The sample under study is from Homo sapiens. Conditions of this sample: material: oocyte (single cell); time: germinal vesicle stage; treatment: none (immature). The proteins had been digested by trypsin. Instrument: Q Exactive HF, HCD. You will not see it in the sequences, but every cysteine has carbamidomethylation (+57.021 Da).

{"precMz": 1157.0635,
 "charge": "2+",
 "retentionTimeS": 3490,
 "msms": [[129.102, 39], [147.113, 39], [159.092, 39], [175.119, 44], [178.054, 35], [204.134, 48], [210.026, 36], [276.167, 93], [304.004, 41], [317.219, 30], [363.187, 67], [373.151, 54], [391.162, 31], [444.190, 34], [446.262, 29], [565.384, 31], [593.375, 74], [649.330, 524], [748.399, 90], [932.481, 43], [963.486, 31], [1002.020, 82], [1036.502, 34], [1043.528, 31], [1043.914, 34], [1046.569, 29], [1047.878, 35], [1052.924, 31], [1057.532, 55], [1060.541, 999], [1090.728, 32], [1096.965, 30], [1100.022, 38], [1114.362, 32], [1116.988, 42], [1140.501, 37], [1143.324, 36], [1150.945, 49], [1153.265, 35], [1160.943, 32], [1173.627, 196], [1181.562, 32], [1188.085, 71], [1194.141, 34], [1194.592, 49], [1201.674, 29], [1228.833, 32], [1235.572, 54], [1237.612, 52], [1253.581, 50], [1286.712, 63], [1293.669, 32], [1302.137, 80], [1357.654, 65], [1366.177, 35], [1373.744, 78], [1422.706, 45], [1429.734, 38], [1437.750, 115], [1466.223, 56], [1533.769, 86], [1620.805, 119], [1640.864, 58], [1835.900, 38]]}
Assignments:
175.119,y1
276.167,y2
649.330,y5
748.399,y6
963.486,y8
1060.541,y9
1173.627,y10
1286.712,y11
1373.744,y12
1533.769,y13
1620.805,y14
1835.900,y16
1140.501,b11
1253.581,b12
1235.572,b12-18
129.102,a2
Sequence: VGYGTSQSCSLLPSQVPFETR 99%
Modified residues: only the fixed ones
Theoretical neutral mass: 2312.1107 Da
Precursor mass error: +0.8 ppm
Share of listed intensity explained: 55%
Cleavages seen: 12 of 20
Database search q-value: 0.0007
Protein: Phosphatidylinositol-3,5-bisphosphate 3-phosphatase MTMR3 (MTMR3, Q13615)
Measured neutral mass: 2312.112 Da
Looks chimeric with: WSGPLSLQEVDEQPQHPLHVTYAGAAVDELGK, charge 3, m/z 1157.91; its peaks: y1 147.113, y2 204.134, y3 317.219, y4 446.262, y12 1194.592, y13 1293.669, y16 1640.864